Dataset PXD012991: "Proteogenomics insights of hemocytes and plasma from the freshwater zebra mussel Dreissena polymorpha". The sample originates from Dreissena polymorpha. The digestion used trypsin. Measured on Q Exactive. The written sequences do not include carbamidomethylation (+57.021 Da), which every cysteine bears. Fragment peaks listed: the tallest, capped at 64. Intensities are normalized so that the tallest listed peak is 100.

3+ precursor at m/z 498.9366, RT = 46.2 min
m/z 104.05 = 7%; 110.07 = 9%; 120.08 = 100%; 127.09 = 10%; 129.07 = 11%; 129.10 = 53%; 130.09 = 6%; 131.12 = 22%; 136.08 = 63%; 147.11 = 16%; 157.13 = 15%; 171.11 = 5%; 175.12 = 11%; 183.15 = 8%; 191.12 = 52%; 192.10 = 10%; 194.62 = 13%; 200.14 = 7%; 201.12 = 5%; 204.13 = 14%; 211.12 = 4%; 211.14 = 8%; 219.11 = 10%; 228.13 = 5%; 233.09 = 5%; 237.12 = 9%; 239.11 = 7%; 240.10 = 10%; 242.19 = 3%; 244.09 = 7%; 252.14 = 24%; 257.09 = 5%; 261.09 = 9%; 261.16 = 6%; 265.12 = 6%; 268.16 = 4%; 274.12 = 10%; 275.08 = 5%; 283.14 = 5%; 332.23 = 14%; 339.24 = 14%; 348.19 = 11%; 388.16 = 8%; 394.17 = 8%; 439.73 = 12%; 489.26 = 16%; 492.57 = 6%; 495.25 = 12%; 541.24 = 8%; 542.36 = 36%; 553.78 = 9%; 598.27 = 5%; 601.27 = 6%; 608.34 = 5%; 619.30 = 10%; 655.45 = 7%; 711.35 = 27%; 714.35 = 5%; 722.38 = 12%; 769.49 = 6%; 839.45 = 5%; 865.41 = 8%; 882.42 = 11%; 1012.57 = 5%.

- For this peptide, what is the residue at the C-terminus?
  Lysine, symbol K.

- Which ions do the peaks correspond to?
  147.11 [y(1)], 204.13 [y(2)], 332.23 [y(3)], 542.36 [y(5)], 655.45 [y(6)], 769.49 [y(7)], 219.11 [b(2)], 129.10 [y(1)-H2O], 130.09 [y(1)-NH3], 191.12 [a(2)], 339.24 [internal PLK], 120.08 [immonium F], 136.08 [immonium Y]

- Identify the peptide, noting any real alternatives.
  * AFYTDQNLPLKGK (prob. 0.99)

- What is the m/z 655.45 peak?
  The annotation at m/z 655.45 is y(6), which stands for the last 6 residues (LPLKGK), charge 1+.

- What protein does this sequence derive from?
  Superoxide dismutase copper/zinc binding domain-containing protein (DPMN_165304, A0A9D4EWW4), residues 232 to 244.

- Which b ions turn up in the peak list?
  b2.

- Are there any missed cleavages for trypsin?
  1 left uncut: after K11.